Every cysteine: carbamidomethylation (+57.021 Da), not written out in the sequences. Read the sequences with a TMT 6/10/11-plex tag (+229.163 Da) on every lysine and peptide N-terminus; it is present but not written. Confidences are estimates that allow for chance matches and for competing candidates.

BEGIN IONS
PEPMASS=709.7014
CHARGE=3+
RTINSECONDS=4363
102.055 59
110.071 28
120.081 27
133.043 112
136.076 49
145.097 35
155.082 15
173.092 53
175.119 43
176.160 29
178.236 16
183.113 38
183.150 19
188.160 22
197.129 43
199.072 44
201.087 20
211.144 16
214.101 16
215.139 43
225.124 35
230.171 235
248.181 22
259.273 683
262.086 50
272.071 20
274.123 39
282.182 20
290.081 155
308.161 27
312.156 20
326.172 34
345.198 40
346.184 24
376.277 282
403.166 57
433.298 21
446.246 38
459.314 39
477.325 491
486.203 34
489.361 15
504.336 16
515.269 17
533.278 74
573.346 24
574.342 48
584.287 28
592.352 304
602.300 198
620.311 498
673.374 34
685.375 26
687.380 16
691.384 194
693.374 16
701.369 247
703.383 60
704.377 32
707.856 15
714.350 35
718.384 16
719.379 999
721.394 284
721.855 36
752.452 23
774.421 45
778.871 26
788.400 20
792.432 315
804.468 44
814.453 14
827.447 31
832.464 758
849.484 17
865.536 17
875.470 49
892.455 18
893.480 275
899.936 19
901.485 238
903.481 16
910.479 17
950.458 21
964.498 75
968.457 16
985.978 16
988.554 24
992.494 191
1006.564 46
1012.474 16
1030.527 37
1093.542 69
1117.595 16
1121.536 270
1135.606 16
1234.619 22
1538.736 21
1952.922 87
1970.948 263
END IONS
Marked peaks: 376.277 -> y1 +K | 477.325 -> y2 +T | 592.352 -> y3 +D | 721.394 -> y4 +E | 792.432 -> y5 +A | 893.480 -> y6 +T | 1006.564 -> y7 +L | 1135.606 -> y8 +E | 345.198 -> b1 +D | 446.246 -> b2 +T | 533.278 -> b3 +S | 620.311 -> b4 +S | 719.379 -> b5 +V | 832.464 -> b6 +L | 992.494 -> b7 +C | 1121.536 -> b8 +E | 1234.619 -> b9 +L | 459.314 -> y2-H2O | 574.342 -> y3-H2O | 703.383 -> y4-H2O | 774.421 -> y5-H2O | 875.470 -> y6-H2O | 988.554 -> y7-H2O | 1117.595 -> y8-H2O | 515.269 -> b3-H2O | 602.300 -> b4-H2O | 701.369 -> b5-H2O | 814.453 -> b6-H2O | 691.384 -> a5 | 804.468 -> a6 | 964.498 -> a7 | 1093.542 -> a8 | 145.097 -> int(TA-CO) | 155.082 -> int(TA-H2O) | 173.092 -> int(TA) | 197.129 -> int(LT-H2O) | 201.087 -> int(AE) | 215.139 -> int(LT) | 262.086 -> int(CE-CO) | 272.071 -> int(CE-H2O) | 274.123 -> int(LC) | 290.081 -> int(CE) | 403.166 -> int(LCE) | 102.055 -> imm(E) | 133.043 -> imm(C(cam)) | 230.171 -> cleaved tag
Potential peptides:
#1 DTSSVLCELTAEDTK (prob. 99%)
Theoretical neutral mass: 2126.0819 Da; Protein match: Surfactin synthase subunit 2 (srfAB, Q04747); Residues: 3336-3350; Taxon: Bacillus subtilis; Precursor neutral mass: 2126.082 Da

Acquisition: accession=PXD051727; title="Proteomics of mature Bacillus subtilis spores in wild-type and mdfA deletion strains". The specimen is from Bacillus subtilis PY79. Experimental condition: strain: PY79; material: mature spores; extract: high pH reversed-phase peptide fraction; fraction: 2. The peptides result from digestion with trypsin. The experiment used Orbitrap Fusion as its mass spectrometer.